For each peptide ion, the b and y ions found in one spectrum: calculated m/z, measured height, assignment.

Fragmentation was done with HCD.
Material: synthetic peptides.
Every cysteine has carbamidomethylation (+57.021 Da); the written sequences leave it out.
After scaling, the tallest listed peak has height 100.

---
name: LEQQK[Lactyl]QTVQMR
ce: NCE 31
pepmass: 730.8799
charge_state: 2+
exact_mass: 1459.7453
mz_values: [175.119, 243.134, 306.159, 371.193, 434.218, 481.758, 499.251, 533.286, 609.817, 634.334, 699.367, 762.393, 827.426, 928.473, 962.509, 1090.567, 1218.626, 1347.669]
intensity_values: [88.92, 66.75, 24.48, 27.71, 57.71, 6.70, 16.97, 47.34, 2.96, 92.77, 20.62, 100.00, 1.16, 5.69, 93.90, 64.01, 26.49, 0.67]
label: ["y1", "b2", "y2", "b3", "y3", "y7^2", "b4", "y4", "y9^2", "y5", "b5", "y6", "b6", "b7", "y7", "y8", "y9", "y10"]

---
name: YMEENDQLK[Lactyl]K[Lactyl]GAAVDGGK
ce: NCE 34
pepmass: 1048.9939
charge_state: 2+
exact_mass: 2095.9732
mz_values: [147.113, 204.134, 261.156, 295.111, 376.183, 424.154, 475.251, 546.288, 553.196, 617.325, 674.347, 782.266, 874.463, 1074.579, 1187.663, 1315.722, 1430.749, 1544.792]
intensity_values: [16.53, 11.93, 50.05, 27.12, 55.76, 11.99, 29.96, 36.01, 8.26, 15.59, 100.00, 8.66, 69.19, 43.82, 19.14, 6.56, 5.69, 7.82]
label: ["y1", "y2", "y3", "b2", "y4", "b3", "y5", "y6", "b4", "y7", "y8", "b6", "y9", "y10", "y11", "y12", "y13", "y14"]

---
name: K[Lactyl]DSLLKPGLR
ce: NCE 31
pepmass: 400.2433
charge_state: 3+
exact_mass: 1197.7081
mz_values: [175.119, 221.642, 285.690, 288.203, 316.150, 342.232, 345.224, 398.774, 403.182, 427.753, 442.277, 499.803, 516.266, 570.372, 629.350, 683.456, 796.540]
intensity_values: [33.01, 47.56, 3.93, 7.69, 26.86, 4.60, 9.30, 1.57, 19.08, 0.85, 100.00, 13.77, 10.50, 13.39, 2.90, 6.12, 1.09]
label: ["y1", "y4^2", "y5^2", "y2", "b2", "y6^2", "y3", "y7^2", "b3", "b7^2", "y4", "y9^2", "b4", "y5", "b5", "y6", "y7"]

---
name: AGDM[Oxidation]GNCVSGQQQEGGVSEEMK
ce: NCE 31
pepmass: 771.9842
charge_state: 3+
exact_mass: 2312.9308
mz_values: [129.066, 147.113, 244.093, 278.153, 390.184, 391.128, 407.196, 448.150, 536.238, 547.245, 562.193, 623.271, 779.360, 836.382, 965.345, 965.424, 1093.404, 1093.443, 1093.483, 1221.542]
intensity_values: [14.53, 100.00, 42.77, 26.98, 8.91, 12.18, 7.60, 8.37, 13.55, 5.26, 14.67, 50.54, 10.61, 79.54, 14.17, 24.32, 1.40, 3.90, 7.53, 5.01]
label: ["b2", "y1", "b3", "y2", "y7^2", "b4", "y3", "b5", "y4", "y10^2", "b6", "y5", "y7", "y8", "b10", "y9", "b11", "y20^2", "y10", "y11"]